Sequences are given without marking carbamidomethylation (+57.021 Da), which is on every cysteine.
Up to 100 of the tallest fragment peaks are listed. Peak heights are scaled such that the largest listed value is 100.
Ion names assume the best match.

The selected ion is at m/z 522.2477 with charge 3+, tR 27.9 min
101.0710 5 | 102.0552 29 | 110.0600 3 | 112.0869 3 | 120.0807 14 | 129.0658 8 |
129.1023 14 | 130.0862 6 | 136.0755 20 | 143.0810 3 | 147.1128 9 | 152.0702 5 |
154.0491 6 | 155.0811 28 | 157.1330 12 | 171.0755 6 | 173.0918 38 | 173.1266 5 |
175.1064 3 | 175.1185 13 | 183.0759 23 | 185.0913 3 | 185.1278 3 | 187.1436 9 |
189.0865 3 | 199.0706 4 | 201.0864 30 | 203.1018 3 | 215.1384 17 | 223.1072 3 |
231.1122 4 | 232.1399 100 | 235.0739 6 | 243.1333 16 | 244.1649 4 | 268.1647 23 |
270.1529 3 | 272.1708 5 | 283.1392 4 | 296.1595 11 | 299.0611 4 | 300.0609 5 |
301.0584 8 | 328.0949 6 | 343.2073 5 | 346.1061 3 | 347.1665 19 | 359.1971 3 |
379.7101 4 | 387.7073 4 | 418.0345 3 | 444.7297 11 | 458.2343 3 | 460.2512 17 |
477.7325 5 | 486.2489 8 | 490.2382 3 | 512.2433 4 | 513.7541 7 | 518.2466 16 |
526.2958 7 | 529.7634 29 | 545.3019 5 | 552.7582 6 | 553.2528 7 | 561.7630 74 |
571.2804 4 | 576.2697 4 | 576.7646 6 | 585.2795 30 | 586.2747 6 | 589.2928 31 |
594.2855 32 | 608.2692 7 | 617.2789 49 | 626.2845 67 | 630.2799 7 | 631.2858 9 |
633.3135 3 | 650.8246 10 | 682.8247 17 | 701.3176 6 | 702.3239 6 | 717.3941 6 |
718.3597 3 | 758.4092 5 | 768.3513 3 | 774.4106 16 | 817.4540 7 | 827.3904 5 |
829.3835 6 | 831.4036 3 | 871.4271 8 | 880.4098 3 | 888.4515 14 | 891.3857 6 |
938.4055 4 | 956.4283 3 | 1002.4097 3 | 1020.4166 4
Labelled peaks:
| m/z | ion |
|---|---|
| 175.1185 | y1 +R |
| 232.1399 | y2 +G |
| 347.1665 | y3 +D |
| 460.2512 | y4 +L |
| 589.2928 | y5 +E |
| 717.3941 | y6 +K |
| 359.1971 | y6^2 |
| 774.4106 | y7 +G |
| 387.7073 | y7^2 |
| 888.4515 | y8 +N |
| 444.7297 | y8^2 |
| 518.2466 | y9^2 +M(+15.99) |
| 561.7630 | y10^2 +S |
| 626.2845 | y11^2 +E |
| 682.8247 | y12^2 +I |
| 201.0864 | b2 +EA |
| 571.2804 | y5-H2O |
| 871.4271 | y8-NH3 |
| 486.2489 | y9-CH4SO^2 |
| 529.7634 | y10-CH4SO^2 |
| 552.7582 | y10-H2O^2 |
| 594.2855 | y11-CH4SO^2 |
| 617.2789 | y11-H2O^2 |
| 650.8246 | y12-CH4SO^2 |
| 183.0759 | b2-H2O |
| 296.1595 | b3-H2O |
| 102.0552 | a1 |
| 173.0918 | a2 |
| 157.1330 | int. AI-CO |
| 185.1278 | int. AI |
| 215.1384 | int. IE-CO |
| 235.0739 | int. SM(+15.99) |
| 243.1333 | int. IE |
| 112.0869 | immonium R-NH3 |
Matches:
- EAIESM(+15.99)NGKELDGR | 99%
Formula: C62H105N19O26S | Precursor neutral mass: 1563.721 Da

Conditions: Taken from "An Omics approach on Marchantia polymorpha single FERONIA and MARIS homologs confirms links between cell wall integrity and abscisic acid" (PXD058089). The origin of the sample is Marchantia polymorpha. Sample conditions: run type: fraction series; material: thallus with rhizoids; pooled conditions: Tak-1, Tak-2, Mpfer-1, Mpmri-1; extract: strong cation exchange fractionation; fraction: SCX fraction 5. The proteins were cleaved with trypsin. Acquisition details: instrument Q Exactive Plus, fragmentation HCD.